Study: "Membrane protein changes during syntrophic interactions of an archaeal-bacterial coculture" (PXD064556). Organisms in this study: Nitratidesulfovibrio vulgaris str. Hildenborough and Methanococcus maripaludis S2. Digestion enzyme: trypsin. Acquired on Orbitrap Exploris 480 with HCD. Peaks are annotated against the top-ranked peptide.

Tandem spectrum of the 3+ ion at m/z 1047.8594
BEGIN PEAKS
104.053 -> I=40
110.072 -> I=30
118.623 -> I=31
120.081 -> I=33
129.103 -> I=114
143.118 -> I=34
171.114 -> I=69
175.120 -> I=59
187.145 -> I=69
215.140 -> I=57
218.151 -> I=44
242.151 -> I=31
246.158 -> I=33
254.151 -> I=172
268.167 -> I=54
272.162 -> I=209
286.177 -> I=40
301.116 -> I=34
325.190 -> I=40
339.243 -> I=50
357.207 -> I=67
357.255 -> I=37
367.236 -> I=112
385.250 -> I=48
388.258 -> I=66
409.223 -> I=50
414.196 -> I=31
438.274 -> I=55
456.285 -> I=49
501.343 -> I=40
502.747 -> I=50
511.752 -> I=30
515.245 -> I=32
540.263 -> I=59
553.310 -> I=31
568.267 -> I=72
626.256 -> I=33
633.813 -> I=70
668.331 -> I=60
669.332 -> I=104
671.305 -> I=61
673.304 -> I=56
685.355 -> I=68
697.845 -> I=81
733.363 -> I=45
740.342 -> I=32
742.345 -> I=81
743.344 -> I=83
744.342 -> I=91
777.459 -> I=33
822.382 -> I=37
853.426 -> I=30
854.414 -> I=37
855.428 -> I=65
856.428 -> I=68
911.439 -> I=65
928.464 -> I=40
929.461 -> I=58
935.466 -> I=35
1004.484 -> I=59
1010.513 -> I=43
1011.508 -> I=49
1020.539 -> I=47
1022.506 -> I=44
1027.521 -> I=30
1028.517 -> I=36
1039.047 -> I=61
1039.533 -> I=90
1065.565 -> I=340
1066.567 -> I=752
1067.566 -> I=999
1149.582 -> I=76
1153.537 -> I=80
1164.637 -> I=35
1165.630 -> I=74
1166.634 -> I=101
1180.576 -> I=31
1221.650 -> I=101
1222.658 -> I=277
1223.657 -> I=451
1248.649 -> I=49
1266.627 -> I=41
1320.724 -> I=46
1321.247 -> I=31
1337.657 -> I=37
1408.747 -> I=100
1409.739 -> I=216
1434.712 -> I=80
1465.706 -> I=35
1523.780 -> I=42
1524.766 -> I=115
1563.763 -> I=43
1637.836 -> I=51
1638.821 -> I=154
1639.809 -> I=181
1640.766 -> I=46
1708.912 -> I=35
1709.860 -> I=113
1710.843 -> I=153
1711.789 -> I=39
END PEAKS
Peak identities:
- 218.151: y2 +AK
- 388.258: y4 +GL
- 501.343: y5 +L
- 777.459: y7 +FE
- 1020.539: y9 +NE
- 1149.582: y10 +E
- 1248.649: y11 +V
- 1434.712: y13 +GE
- 1563.763: y14 +E
- 822.382: b8
- 935.466: b9 +L
- 1022.506: b10 +S
- 511.752: b10^2+
- 1153.537: b11 +M
- 1266.627: b12 +L
- 633.813: b12^2+
- 1337.657: b13 +A
- 669.332: b13^2+
- 697.845: b14^2+ +G
- 1465.706: b15 +A
- 733.363: b15^2+
- 854.414: b17^2+ +LE
- 129.103: y1-H2O
- 929.461: y18-H2O^2+
- 1004.484: b10-H2O
- 502.747: b10-H2O^2+
- 568.267: b11-H2O^2+
- 104.053: immonium M
- 110.072: immonium H
- 120.081: immonium F
Rank 1: HTVPNSADLSMLAGALEGEVENEFELGLAK
Posterior probability: 0.99
PTMs: none
Error: +7.2 ppm
Share of listed intensity explained: 18%
Bonds covered: 17 of 29
Taxon: Nitratidesulfovibrio vulgaris
Stretches of unproven order: H1-D8, G18-E19, N22-E23, F24-E25, G27-L28, A29-K30
Apparently also in the isolation window: VATIANDWGVPLLAMMYAR, charge 2, m/z 1046.54; its peaks: b2 171.114, y1 175.120, y2 246.158, b3 272.162, y3 409.223, b5 456.285, y4 540.263, y5 671.305, b7 685.355, y6 742.345, y7 855.428, b9 928.464, b10 1027.521, y9 1065.565, y10 1164.637, y11 1221.650